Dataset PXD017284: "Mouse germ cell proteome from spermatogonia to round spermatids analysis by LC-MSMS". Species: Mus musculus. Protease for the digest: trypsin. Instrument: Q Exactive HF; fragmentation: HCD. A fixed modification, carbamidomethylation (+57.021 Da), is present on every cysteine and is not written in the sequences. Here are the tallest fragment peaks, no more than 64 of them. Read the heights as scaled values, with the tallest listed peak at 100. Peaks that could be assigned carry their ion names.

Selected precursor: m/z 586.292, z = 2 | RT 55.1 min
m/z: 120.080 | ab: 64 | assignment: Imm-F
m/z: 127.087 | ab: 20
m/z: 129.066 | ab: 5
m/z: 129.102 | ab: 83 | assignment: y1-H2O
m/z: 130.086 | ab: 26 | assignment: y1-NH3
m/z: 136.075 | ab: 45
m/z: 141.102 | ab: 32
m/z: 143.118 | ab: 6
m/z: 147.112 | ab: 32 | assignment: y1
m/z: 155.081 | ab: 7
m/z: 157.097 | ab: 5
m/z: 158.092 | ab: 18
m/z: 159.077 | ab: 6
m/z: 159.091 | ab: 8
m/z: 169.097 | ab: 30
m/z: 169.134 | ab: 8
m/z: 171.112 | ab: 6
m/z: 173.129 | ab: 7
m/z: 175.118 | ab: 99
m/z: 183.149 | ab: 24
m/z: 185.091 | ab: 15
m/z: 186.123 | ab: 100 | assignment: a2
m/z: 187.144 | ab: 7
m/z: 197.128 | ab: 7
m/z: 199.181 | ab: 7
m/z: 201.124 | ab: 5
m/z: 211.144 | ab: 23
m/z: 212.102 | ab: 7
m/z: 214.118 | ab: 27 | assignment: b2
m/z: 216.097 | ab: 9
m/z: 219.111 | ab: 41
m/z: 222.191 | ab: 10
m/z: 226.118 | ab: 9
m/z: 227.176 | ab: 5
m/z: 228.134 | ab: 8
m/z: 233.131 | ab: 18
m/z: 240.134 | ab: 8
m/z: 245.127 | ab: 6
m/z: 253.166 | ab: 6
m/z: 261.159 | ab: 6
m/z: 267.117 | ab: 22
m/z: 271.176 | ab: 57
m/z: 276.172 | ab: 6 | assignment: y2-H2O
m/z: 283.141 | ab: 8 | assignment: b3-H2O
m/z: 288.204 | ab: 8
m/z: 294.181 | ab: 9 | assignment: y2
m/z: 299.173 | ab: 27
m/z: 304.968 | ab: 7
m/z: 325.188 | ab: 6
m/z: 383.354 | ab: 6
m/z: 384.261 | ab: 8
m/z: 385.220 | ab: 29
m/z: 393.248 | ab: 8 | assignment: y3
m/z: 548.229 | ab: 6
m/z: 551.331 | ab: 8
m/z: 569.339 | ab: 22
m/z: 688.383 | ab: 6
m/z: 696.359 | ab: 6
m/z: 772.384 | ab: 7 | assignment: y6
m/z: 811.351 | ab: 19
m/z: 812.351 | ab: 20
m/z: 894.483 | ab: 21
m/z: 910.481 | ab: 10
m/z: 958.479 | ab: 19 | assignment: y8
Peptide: NVSVM[Oxidation]TMVFK (70%); alternatively NVSVMTM[Oxidation]VFK (25%)
Taxon: Mus musculus